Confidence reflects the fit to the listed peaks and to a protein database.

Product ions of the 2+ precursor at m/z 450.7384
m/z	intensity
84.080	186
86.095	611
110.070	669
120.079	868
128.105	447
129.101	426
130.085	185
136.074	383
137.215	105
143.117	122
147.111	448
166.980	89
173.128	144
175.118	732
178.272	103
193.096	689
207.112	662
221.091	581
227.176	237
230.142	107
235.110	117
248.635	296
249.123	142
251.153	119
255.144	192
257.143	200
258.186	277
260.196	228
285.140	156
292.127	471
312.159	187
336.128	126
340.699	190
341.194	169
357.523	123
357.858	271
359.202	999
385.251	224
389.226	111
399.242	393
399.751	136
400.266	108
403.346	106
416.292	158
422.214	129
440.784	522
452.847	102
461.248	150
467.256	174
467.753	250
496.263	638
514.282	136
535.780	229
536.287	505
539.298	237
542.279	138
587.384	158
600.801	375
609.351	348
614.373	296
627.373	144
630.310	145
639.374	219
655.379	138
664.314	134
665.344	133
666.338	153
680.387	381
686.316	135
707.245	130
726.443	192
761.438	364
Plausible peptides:
1. GYALHPSR [high, 95%]
Formula: C40H61N13O11; Mass error: +1.0 ppm; Backbone bonds with an ion: 5 of 7; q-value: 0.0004; Cleavage: one end was not made by the enzyme; Order not shown by the fragments: G1-Y2, P6-S7
Peak annotations: imm L/I at 86.095, imm H at 110.070, imm Y at 136.074, y1 at 175.118, a2 at 193.096, b2 at 221.091, y4++ at 248.635, b3 at 292.127, y6++ at 340.699, y3-H2O at 341.194, y3 at 359.202, y4 at 496.263, b5 at 542.279, y5 at 609.351, y6 at 680.387

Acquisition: Recorded for this sample: organism: Saccharomyces cerevisiae. Digested with trypsin. Fragmentation was done with HCD.